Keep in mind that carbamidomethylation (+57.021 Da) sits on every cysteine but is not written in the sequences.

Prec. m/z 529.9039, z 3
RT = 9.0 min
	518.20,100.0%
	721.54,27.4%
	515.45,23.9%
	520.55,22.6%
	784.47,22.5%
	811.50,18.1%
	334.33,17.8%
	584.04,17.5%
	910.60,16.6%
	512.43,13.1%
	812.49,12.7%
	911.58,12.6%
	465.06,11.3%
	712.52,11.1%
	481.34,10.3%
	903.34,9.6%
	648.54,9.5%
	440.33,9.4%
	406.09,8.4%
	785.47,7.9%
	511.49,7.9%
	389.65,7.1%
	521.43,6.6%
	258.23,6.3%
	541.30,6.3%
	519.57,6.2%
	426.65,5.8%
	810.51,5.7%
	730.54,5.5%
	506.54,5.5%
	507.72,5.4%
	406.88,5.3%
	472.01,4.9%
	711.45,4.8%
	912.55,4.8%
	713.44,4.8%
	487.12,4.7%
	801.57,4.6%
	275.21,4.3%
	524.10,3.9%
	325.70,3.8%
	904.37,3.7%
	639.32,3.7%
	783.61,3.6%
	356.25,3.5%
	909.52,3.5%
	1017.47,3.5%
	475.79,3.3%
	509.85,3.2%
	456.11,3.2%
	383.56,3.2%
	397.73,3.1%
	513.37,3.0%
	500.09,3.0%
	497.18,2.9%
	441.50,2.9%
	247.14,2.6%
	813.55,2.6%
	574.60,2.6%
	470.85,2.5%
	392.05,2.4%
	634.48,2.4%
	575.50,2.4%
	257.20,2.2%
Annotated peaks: 334.33 [y5²⁺]; 440.33 [y3]; 441.50 [y3 iso1]; 515.45 [y8²⁺]; 518.20 [b8²⁺]; 584.04 [y9²⁺]; 648.54 [y10²⁺]; 712.52 [b11-H2O²⁺]; 721.54 [b11²⁺]; 903.34 [b7-H2O]; 904.37 [b7-H2O iso1]
Assignment: EYEHSCDNLHRK
ID confidence: 99%
Modifications: only the fixed ones
Formula: C65H98N22O23S
Calculated monoisotopic mass: 1586.6896 Da
Explained intensity: 41%
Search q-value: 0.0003
Taxon: Bacillus subtilis
Stretches of unproven order: E1-Y2, S5-D7, H10-R11

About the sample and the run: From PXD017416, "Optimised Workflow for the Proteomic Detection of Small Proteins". Sample source (organism): Bacillus subtilis subsp. subtilis str. 168. The sample was digested using trypsin. Tandem mass spectra were obtained by CID. Fragment masses are of low resolution, good to about 0.5 m/z.